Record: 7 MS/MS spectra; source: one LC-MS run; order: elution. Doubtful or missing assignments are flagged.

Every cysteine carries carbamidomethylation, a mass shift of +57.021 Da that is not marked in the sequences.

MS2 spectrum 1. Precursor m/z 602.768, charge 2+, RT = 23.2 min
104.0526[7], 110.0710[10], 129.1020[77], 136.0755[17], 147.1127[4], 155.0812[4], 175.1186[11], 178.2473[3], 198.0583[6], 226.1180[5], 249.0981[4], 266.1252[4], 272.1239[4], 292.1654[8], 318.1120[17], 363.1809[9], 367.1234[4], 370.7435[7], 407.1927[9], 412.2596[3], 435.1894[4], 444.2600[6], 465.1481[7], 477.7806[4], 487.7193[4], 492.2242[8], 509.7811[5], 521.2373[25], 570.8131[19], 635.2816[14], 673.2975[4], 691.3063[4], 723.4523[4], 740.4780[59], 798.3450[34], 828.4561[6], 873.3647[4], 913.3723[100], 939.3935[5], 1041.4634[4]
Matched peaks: Imm-M 104.05, Imm-Y 136.08, y1 175.12, b2 292.17, EGM internal 318.11, y3 363.18, b3 407.19, y4 492.22, y8 2+ 521.24, y5 635.28, y6 798.35, y7 913.37, y8 1041.46
Peptide: YKDYE[Methyl]EGMR (confidence 85%); or none of these (confidence 15%)
Cleavages seen: 7 of 8
Observed mass: 1203.521 Da

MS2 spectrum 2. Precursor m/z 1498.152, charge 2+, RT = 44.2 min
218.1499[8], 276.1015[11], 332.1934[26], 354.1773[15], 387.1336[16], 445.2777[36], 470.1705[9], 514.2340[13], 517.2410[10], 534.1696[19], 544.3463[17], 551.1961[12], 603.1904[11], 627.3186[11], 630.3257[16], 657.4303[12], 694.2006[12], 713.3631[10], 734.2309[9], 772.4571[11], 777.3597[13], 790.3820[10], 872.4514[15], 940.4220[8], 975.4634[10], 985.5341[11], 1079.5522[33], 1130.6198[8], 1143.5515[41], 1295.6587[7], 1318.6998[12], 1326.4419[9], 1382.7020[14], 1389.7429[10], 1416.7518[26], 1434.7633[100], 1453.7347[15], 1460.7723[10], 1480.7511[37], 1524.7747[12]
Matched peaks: y2 218.15, y3 332.19, y4 445.28, b4-NH3 534.17, y5 544.35, b4 551.20, y6 657.43, b5-NH3 694.20, y7 772.46, y10-CH4SO 1130.62, y11 1295.66, y12-CH4SO 1318.70, b10-NH3 1326.44, y12 1382.70, y13-CH4SO 1389.74, y13 1453.73, y14-CH4SO 1460.77, y14 1524.77
Peptide: QM[Dioxidation]QMCMQQNMQAASTFM[Oxidation]QDLVLNAK (confidence 20%); or QMQM[Dioxidation]CMQQNMQAASTFM[Oxidation]QDLVLNAK (confidence 15%); or none of these (confidence 65%)
Localization is not certain.
Observed mass: 2994.289 Da

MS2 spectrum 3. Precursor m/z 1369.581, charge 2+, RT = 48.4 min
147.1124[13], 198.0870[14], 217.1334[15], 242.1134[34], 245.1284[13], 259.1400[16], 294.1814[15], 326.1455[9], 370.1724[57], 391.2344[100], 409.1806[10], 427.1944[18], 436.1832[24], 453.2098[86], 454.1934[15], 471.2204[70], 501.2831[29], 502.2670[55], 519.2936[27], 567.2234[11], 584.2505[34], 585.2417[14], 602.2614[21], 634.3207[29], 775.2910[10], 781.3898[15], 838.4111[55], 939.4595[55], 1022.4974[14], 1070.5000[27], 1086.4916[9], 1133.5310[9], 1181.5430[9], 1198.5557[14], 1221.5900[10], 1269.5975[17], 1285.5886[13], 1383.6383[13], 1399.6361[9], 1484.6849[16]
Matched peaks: y1 147.11, PF-CO internal 217.13, b2 242.11, PF internal 245.13, y2 294.18, b3 370.17, y3 391.23, b4-H2O 453.21, b4-NH3 454.19, b4 471.22, y4-H2O 501.28, y4-NH3 502.27, y4 519.29, b5-H2O 584.25, b5 602.26, y5 634.32, y6 781.39, y7 838.41, y8 939.46, y9 1070.50, y10 1198.56, y11 1269.60, y12 1383.64, y13 1484.68
Peptide: [Delta:H(2)C(2)]-TNQTMM[Oxidation]QDDFTNAQMTGFDQPFK (confidence 90%)
Cleavages seen: 17 of 22
Observed mass: 2737.147 Da

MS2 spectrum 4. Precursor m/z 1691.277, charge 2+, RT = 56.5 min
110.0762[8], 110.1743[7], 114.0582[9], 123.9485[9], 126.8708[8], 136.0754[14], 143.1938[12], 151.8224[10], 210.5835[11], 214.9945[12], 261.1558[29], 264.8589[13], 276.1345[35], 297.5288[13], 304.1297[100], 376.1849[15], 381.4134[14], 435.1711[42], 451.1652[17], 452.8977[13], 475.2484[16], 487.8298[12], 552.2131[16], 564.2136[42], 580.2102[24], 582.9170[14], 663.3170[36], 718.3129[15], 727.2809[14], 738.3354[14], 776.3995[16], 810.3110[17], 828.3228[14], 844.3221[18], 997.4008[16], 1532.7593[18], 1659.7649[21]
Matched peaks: Imm-Y 136.08, y2 261.16, a2 276.13, b2 304.13, y3 376.18, b3 435.17, y4 475.25, b4 564.21, y6 663.32, b5 727.28, y7 776.40, b6-H2O 810.31, b6 828.32
Peptide: [Delta:H(2)C(2)]-NYMEYTWDGSTLTM[Oxidation]LGAGSKDEILGMVDNK (confidence 30%); or [Delta:H(2)C(2)]-NYMEYTW[Oxidation]DGSTLTMLGAGSKDEILGMVDNK (confidence 5%); or none of these (confidence 65%)
Localization is not certain.
Observed mass: 3380.539 Da

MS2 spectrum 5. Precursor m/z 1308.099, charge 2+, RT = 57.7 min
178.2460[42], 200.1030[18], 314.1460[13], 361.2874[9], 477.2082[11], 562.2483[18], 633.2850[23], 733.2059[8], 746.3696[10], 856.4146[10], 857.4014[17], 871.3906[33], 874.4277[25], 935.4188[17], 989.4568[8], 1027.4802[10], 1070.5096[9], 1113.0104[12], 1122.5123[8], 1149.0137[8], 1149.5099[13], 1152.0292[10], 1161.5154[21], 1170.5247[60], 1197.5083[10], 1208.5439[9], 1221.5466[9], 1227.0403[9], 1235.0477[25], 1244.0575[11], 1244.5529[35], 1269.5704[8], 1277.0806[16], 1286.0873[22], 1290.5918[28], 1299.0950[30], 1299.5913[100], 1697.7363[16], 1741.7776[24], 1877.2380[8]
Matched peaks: b2 200.10, b3 314.15, b4 477.21, y5 562.25, y6 633.29, y7 746.37, y8-H2O 856.41, y8-NH3 857.40, y8 874.43, y9 989.46, b11 1197.51, y22 2+ 1208.54, p-H2O 2+ 1299.10, p-NH3 2+ 1299.59, b16 1741.78
Peptide: AQNYAEAANLLQSTLDQLAGNDEK with a calcium ion in place of two protons (+37.947 Da); the site is not settled (confidence 40%); or none of these (confidence 60%)
Observed mass: 2614.183 Da

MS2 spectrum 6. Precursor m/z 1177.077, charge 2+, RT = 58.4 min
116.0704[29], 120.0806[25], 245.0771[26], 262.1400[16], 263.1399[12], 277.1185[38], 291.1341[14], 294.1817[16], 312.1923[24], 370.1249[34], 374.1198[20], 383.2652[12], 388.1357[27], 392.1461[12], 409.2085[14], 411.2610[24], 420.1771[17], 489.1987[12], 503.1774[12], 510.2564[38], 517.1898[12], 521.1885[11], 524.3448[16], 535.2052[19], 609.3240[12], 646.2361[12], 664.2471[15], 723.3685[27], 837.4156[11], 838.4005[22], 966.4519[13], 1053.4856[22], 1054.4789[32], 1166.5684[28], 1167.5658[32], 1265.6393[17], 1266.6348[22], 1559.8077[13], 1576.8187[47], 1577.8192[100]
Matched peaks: Imm-F 120.08, b2 245.08, y2 262.14, E[Methyl]F-CO internal 263.14, FE internal 277.12, E[Methyl]F internal 291.13, LPT-H2O internal 294.18, LPT internal 312.19, b3-H2O 370.12, b3 388.14, y3 409.21, PTLV internal 411.26, E[Methyl]FE internal 420.18, y4 510.26, b4-H2O 517.19, PTLVL internal 524.34, b4 535.21, y5 609.32, b5-H2O 646.24, b5 664.25, y6 723.37, y7 837.42, y8 966.45, y9 1053.49, y10 1166.57, y10 isotope 1167.57, y11 1265.64, y11 isotope 1266.63, y14-NH3 1559.81, y14 1576.82
Peptide: EDE[Methyl]FELPTLVLSENNVTFDK (confidence 60%); or EDEFE[Methyl]LPTLVLSENNVTFDK (confidence 20%); or none of these (confidence 20%)
Localization is not certain.
Observed mass: 2352.139 Da

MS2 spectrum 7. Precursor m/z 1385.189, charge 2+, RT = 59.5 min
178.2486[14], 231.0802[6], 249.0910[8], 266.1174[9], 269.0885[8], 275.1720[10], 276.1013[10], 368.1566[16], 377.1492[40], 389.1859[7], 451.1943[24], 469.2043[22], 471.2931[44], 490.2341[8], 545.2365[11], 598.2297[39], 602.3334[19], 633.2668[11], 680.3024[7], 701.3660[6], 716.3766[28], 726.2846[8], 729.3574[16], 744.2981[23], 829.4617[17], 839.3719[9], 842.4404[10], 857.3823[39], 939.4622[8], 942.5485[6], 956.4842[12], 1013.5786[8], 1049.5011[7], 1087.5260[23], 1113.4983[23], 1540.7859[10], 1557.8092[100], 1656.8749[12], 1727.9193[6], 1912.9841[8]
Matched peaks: TM[Oxidation]-H2O internal 231.08, TM[Oxidation] internal 249.09, b3 269.09, y3 275.17, M[Oxidation]Q internal 276.10, b4 368.16, TM[Oxidation]Q internal 377.15, M[Oxidation]QI internal 389.19, b5-H2O 451.19, b5 469.20, y5 471.29, TM[Oxidation]QI internal 490.23, PGFNE internal 545.24, b6-H2O 598.23, y6 602.33, b7-CH4SO 680.30, y7 716.38, b7-H2O 726.28, b7 744.30, y8 829.46, b8-H2O 839.37, b8 857.38, y9 942.55, y10 1013.58, b11-CH4SO 1049.50, b11 1113.50, y15-NH3 1540.79, y15 1557.81, y16 1656.87, y17 1727.92, y19 1912.98
Peptide: ND[Dehydrated]GVTM[Oxidation]QIGQAVPGFNEALLNMPVGAK (confidence 85%); or none of these (confidence 15%)
Cleavages seen: 15 of 26
Observed mass: 2768.363 Da

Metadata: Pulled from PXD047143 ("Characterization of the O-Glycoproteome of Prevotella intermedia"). Material from Prevotella intermedia ATCC 25611 = DSM 20706 was analysed. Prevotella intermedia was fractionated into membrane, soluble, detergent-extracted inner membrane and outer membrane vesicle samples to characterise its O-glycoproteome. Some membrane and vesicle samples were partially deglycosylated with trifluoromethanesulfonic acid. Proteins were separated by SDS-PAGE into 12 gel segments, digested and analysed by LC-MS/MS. The sample was digested using trypsin. Spectra were acquired on Orbitrap Fusion Lumos.